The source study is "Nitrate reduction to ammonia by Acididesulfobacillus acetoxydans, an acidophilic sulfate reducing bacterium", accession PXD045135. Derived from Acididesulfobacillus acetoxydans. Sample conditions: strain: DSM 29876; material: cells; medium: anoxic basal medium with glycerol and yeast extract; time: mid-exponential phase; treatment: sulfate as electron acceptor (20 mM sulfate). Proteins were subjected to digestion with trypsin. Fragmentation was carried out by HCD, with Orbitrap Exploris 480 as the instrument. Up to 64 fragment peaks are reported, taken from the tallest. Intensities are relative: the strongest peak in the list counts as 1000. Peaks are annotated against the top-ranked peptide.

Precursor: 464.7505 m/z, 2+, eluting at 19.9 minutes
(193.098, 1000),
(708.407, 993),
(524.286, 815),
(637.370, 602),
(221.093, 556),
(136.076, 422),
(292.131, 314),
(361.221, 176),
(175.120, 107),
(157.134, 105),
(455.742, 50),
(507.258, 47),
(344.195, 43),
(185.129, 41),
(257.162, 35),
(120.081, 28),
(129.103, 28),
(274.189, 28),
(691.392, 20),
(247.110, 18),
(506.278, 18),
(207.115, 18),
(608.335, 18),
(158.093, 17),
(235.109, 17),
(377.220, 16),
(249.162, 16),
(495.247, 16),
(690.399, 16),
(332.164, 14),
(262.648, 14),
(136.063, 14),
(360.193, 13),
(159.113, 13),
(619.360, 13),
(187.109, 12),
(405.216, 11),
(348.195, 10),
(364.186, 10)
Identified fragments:
* 175.120 = y1 +R
* 274.189 = y2 +V
* 361.221 = y3 +S
* 524.286 = y4 +Y
* 262.648 = y4++
* 637.370 = y5 +L
* 708.407 = y6 +A
* 221.093 = b2 +GY
* 292.131 = b3 +A
* 405.216 = b4 +L
* 158.093 = y1-NH3
* 257.162 = y2-NH3
* 344.195 = y3-NH3
* 506.278 = y4-H2O
* 507.258 = y4-NH3
* 619.360 = y5-H2O
* 690.399 = y6-H2O
* 193.098 = a2
* 377.220 = a4
* 455.742 = parent-H2O++
* 157.134 = int(AL-CO)
* 159.113 = int(SV-CO)
* 185.129 = int(AL)
* 187.109 = int(SV)
* 207.115 = int(YA-CO)
* 235.109 = int(YA)
* 348.195 = int(YAL)
* 364.186 = int(LYS)
* 136.076 = imm(Y)
Call: GYALYSVR, 0.99
Modified residues: none; Molecular formula: C43H65N11O12; Calculated mass: 927.4814 Da; Backbone bonds with an ion: 6 of 7; Measured neutral mass: 927.486 Da; Order taken from the database: G1-Y2